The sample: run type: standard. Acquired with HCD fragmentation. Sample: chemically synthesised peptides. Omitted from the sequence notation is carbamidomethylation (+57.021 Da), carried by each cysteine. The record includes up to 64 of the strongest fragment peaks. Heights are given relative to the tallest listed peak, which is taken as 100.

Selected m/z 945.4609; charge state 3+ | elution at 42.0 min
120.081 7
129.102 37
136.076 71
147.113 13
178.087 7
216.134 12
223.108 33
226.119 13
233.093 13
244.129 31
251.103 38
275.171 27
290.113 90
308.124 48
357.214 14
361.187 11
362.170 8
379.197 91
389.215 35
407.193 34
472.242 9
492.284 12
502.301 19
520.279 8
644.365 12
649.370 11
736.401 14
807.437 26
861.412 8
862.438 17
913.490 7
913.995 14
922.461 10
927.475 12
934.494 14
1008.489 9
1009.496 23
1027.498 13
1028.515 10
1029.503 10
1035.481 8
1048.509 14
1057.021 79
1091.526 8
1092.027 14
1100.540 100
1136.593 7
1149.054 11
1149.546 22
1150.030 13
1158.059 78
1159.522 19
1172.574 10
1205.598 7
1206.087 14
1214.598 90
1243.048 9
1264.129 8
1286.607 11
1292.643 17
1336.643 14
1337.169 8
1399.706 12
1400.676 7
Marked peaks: 147.11 -> y1 +K; 275.17 -> y3 +GA; 389.22 -> y4 +N; 502.30 -> y5 +L; 649.37 -> y6 +F; 736.40 -> y7 +S; 807.44 -> y8 +A; 922.46 -> y9 +D; 1009.50 -> y10 +S; 1172.57 -> y11 +Y; 1286.61 -> y13 +GG; 1399.71 -> y14 +L; 862.44 -> y17^2 +RPA; 1008.49 -> y19^2 +YE; 1057.02 -> y20^2 +P; 1100.54 -> y21^2 +S; 1158.06 -> y22^2 +D; 1214.60 -> y23^2 +L; 1264.13 -> y24^2 +V; 1292.64 -> y25^2 +G; 251.10 -> b2 +YS; 308.12 -> b3 +G; 407.19 -> b4 +V; 520.28 -> b5 +L; 129.10 -> y1-H2O; 1048.51 -> y20-NH3^2; 1091.53 -> y21-H2O^2; 1092.03 -> y21-NH3^2; 1149.05 -> y22-H2O^2; 1149.55 -> y22-NH3^2; 1205.60 -> y23-H2O^2; 1206.09 -> y23-NH3^2; 233.09 -> b2-H2O; 290.11 -> b3-H2O; 223.11 -> a2; 379.20 -> a4; 492.28 -> a5; 226.12 -> internal SGV-H2O; 244.13 -> internal SGV; 357.21 -> internal SGVL; 120.08 -> immonium F; 136.08 -> immonium Y
Peptide matches: {"YSGVLDSPYERPALGGYSDASFLNGAK": 0.99}
Chemical formula: C127H188N32O42; Cleavages seen: 20 of 26; Precursor neutral mass: 2833.361 Da